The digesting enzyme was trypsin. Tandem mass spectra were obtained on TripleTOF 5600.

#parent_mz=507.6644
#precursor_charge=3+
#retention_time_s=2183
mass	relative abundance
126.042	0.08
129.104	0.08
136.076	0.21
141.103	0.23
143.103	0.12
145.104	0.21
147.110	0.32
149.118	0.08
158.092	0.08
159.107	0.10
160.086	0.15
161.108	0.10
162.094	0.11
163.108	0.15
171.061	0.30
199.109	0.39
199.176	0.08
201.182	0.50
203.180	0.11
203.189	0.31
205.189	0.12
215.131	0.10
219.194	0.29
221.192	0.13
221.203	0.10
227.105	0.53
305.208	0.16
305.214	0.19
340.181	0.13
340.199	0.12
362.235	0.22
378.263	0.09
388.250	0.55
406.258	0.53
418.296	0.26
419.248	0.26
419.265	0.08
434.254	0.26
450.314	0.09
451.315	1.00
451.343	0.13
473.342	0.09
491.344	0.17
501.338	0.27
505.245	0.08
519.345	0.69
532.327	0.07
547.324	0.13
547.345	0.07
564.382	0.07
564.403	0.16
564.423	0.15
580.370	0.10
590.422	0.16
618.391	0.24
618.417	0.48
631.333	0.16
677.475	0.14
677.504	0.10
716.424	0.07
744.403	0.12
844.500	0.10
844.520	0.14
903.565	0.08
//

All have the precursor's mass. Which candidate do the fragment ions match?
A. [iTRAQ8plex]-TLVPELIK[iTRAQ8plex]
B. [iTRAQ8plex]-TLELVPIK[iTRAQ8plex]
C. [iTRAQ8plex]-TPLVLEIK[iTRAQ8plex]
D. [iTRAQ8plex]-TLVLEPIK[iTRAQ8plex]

It's A: [iTRAQ8plex]-TLVPELIK[iTRAQ8plex].

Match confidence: 99%
Fragment annotation: y1 = 451.315 | b2 = 519.345 | b1 = 406.258 | b3 = 618.417 | b2-H2O = 501.338 | a2 = 491.344 | tag ion = 305.208 | y2 = 564.403 | a3 = 590.422 | y3 = 677.475 | b5 = 844.500 | a1 = 378.263 | y5 = 903.565